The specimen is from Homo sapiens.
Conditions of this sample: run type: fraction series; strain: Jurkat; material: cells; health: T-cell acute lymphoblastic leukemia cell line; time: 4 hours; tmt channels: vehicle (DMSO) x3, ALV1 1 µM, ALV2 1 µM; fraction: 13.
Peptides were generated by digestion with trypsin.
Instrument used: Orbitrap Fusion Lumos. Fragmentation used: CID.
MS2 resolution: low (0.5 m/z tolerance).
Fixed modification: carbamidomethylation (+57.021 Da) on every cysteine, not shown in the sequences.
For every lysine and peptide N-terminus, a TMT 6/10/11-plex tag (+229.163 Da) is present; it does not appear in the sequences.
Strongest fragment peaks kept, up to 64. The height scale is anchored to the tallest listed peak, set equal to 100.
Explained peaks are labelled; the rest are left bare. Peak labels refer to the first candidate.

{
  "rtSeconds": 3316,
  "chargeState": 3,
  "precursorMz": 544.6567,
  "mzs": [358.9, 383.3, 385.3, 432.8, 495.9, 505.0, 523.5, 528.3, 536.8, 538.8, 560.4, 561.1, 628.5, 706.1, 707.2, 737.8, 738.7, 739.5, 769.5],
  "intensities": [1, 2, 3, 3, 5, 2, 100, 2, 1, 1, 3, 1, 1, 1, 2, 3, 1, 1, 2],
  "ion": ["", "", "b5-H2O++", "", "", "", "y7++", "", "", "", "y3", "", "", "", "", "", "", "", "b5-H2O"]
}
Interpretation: M(+15.99)LPLSERPSK
ID confidence: 90%
Calculated mass: 1630.9482 Da
Precursor mass error: +0.0 ppm
Explained intensity: 80%
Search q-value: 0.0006
Protein's organism: Homo sapiens
Precursor neutral mass: 1630.948 Da
Stretches of unproven order: M1-P3, L4-R7, P8-K10